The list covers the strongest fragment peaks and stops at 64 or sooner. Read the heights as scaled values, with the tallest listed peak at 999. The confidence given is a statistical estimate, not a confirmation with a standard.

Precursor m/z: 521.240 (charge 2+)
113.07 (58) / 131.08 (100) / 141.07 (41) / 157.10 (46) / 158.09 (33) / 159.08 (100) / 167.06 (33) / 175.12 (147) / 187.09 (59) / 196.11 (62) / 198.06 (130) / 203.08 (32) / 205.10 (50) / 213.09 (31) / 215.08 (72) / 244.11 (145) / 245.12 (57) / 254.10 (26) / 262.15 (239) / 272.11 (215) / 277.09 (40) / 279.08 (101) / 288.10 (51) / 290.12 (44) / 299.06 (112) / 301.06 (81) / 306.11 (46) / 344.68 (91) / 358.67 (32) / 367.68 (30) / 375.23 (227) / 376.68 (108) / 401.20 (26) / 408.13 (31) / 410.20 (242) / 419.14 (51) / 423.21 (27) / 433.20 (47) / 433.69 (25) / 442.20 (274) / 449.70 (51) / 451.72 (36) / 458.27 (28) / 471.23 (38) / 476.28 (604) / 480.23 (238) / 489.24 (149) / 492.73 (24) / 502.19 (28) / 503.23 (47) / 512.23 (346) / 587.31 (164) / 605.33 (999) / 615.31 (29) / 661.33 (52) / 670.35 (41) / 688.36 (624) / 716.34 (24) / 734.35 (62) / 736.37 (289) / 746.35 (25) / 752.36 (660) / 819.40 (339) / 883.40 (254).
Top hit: GTMM[Oxidation]ETLSR
Conf.: 95%
Mods: oxidation on M4 | Explained intensity: 77% | Measured neutral mass: 1040.465 Da
Matched peaks: 131.08 -> a2, 141.07 -> b2-H2O, 158.09 -> y1-NH3, 159.08 -> b2, 175.12 -> y1, 245.12 -> y2-NH3, 262.15 -> y2, 272.11 -> b3-H2O, 277.09 -> internal-M[Oxidation]E, 279.08 -> internal-MM[Oxidation], 290.12 -> b3, 344.68 -> y6-CH4SO++, 367.68 -> y6-H2O++, 375.23 -> y3, 376.68 -> y6++, 408.13 -> internal-MM[Oxidation]E, 410.20 -> y7-CH4SO++, 419.14 -> b4-H2O, 433.20 -> y7-H2O++, 433.69 -> y7-NH3++, 442.20 -> y7++, 458.27 -> y4-H2O, 476.28 -> y4, 489.24 -> prec-CH4SO++, 492.73 -> y8++, 502.19 -> b5-CH4SO, 512.23 -> prec-H2O++, 587.31 -> y5-H2O, 605.33 -> y5, 688.36 -> y6-CH4SO, 734.35 -> y6-H2O, 752.36 -> y6, 819.40 -> y7-CH4SO, 883.40 -> y7

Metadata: In terms of species, the sample is from Homo sapiens. Digest: trypsin. Fragmentation: HCD.